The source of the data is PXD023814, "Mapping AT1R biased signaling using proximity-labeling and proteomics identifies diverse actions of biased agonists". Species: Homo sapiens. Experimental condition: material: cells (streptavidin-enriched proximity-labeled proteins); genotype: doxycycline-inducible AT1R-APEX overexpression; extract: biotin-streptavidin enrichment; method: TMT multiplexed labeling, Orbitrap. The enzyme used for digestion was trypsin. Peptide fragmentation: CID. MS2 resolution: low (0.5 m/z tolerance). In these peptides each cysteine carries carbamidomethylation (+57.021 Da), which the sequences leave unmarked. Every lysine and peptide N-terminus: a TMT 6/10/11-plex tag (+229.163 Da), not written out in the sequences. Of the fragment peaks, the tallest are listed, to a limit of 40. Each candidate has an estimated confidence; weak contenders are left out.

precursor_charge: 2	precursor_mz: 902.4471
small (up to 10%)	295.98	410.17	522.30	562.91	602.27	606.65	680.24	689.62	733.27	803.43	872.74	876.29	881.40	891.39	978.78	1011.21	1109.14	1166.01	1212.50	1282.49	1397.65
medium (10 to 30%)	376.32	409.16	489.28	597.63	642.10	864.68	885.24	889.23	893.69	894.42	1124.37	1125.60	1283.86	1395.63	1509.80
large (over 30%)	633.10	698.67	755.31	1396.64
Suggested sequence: ESSEDSFLSAIINY
Confidence: 0.90
Runners-up: nothing close
Mods: only the fixed ones
Chemical formula: C77[13C]4H123N16[15N]O29
Theoretical neutral mass: 1802.8777 Da
Precursor error: +1.1 ppm
Explained intensity: 20%
Cleavages seen: 5 of 13
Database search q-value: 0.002
Protein: Afadin (AFDN, P55196)
Residues: 609-622
Organism: Homo sapiens
Order not shown by the fragments: E1-F7, S9-A10, N13-Y14
Marked peaks: y2 295.98 | y3 409.16 | y4 522.30 | y6 680.24 | b7 1011.21 | b8 1124.37 | b10 1282.49 | b11 1395.63 | y10-NH3 1125.60 | prec-H2O 2+ 893.69 | prec-NH3 2+ 894.42